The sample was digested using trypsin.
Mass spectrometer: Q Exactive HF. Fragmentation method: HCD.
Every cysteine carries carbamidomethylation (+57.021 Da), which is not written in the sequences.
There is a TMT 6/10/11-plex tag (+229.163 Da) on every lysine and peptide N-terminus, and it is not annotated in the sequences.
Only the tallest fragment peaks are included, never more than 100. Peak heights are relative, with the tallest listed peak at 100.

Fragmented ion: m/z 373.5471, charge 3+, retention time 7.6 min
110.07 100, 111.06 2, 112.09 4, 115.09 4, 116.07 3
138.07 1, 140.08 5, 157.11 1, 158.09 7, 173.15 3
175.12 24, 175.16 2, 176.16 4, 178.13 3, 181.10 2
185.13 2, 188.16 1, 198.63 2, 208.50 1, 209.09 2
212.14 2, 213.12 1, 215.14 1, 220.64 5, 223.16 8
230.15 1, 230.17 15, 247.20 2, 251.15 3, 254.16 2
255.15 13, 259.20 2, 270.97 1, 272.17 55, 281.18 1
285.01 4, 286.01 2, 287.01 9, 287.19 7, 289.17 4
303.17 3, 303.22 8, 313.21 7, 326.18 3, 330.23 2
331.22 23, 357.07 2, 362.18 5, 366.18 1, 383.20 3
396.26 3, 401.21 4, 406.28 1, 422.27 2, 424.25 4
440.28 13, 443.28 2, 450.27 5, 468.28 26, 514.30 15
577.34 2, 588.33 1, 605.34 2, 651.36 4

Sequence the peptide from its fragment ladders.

The 3+ precursor at m/z 373.5471 corresponds to a neutral mass of 1117.619 Da.

y series from the C-terminal end, starting value H2O + H+ (19.018):
y1 175.12: +156.10 = R
y2 272.17: +97.05 = P
y3 401.21: +129.04 = E
y4 514.30: +113.09 = L/I
y5 651.36: +137.06 = H
From the last y ion to the whole peptide (MH+): 467.27 = maybe H + T, after taking off the terminal +229.16; order not shown

b series, N-terminal end first, starting from the mass of a proton (1.007):
b1 331.22: +330.21 = T with the terminal +229.16
b2 468.28: +137.06 = H
b3 605.34: +137.06 = H

Assigned peptide THHIEPR, theoretical mass 1117.620 Da. The mass differences alone cannot distinguish L from I.

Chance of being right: 99%
Interpreted peaks: immonium H at 110.07; immonium R-NH3 at 112.09; y1-H2O at 157.11; y1-NH3 at 158.09; y1 at 175.12; HI-CO internal at 223.16; tag ion at 230.17; HI internal at 251.15; y2-H2O at 254.16; y2-NH3 at 255.15; y2 at 272.17; b3^2 at 303.17; a1 at 303.22; y5^2 at 326.18; b1 at 331.22; y3-H2O at 383.20; y3 at 401.21; a2 at 440.28; b2-H2O at 450.27; b2 at 468.28; y4 at 514.30; a3 at 577.34; b3 at 605.34; y5 at 651.36